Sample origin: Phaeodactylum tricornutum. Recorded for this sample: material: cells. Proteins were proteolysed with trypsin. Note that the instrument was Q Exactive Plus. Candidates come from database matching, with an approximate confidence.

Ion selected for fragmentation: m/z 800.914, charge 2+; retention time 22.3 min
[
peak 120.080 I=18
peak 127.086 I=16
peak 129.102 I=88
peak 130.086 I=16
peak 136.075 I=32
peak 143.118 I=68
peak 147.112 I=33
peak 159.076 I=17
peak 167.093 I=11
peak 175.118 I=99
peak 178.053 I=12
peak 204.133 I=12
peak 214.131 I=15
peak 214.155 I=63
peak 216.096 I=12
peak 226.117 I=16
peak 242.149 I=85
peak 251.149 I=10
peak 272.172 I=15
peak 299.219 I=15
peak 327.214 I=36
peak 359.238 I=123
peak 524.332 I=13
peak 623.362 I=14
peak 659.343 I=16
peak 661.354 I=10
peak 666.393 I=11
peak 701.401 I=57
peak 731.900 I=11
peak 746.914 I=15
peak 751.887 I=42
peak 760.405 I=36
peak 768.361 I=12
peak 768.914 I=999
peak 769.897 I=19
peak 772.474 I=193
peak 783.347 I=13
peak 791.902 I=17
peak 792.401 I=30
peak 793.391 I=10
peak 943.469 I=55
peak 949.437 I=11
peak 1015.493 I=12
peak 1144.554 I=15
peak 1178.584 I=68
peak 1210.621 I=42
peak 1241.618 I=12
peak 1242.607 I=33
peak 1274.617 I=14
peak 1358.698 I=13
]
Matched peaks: 175.12 is y1 | 359.24 is y3 | 659.34 is y6 | 760.41 is y7 | 1274.62 is y12 | 214.13 is b1 | 327.21 is b2 | 623.36 is b5 | 1242.61 is b11 | 1210.62 is y12-CH4SO | 1178.58 is b11-CH4SO | 299.22 is a2 | 768.91 is precursor-CH4SO++ | 791.90 is precursor-H2O++ | 792.40 is precursor-NH3++
Candidates, best first: {"[+57.0215]-RIPQAAM[+15.9949]TNADLAR": "high"}
PTMs: carbamidomethylation on the N-terminus and oxidation on M7 | Matched intensity: 60% | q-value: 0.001